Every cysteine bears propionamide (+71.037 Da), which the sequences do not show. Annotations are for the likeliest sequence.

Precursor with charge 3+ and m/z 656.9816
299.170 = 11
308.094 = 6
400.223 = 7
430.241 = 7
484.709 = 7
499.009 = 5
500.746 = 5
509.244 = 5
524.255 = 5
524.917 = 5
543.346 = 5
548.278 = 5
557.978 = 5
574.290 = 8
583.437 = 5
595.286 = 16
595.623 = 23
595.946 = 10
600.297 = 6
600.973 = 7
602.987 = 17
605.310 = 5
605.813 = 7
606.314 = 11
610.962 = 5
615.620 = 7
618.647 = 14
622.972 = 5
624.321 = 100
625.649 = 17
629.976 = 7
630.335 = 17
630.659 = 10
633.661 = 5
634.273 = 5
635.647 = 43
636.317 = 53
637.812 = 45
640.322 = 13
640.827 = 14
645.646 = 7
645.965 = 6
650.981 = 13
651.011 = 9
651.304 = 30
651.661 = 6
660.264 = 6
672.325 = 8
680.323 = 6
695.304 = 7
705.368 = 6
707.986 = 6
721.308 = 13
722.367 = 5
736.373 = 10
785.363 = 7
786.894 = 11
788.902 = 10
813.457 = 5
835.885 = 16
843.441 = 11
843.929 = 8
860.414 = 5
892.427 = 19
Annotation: 624.321 = p-H3PO4+++, 637.812 = y10++, 635.647 = p-CH4SO+++, 651.304 = p-NH3+++, 595.623 = y14+++ isotope, 892.427 = y14++, 835.885 = y13++, 595.286 = y14+++, 650.981 = p-H2O+++, 721.308 = y11++, 299.170 = b3, 843.441 = y14-H3PO4++, 786.894 = y13-H3PO4++, 736.373 = y12-H3PO4++, 672.325 = y11-H3PO4++, 400.223 = b4, 695.304 = b6, 605.813 = y10-CH4SO++, 785.363 = y12++
Best hit: GQLTKS[+79.9663]PLAQM[+15.9949]EEERR
Confidence: 80%
Alternative assignments: GQLTKS[+79.9663]P[+15.9949]LAQMEEERR, 10%; another sequence or form, 10%
Localization is not certain.
Neutral mass: 1967.923 Da

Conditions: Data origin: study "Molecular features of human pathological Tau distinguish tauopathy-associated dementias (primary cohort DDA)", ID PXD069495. Sample: Homo sapiens. Recorded for this sample: material: cerebral cortex; clinical group: Alzheimer disease; extract: sarkosyl-insoluble fraction. The sample was digested using trypsin. Measured on timsTOF Pro.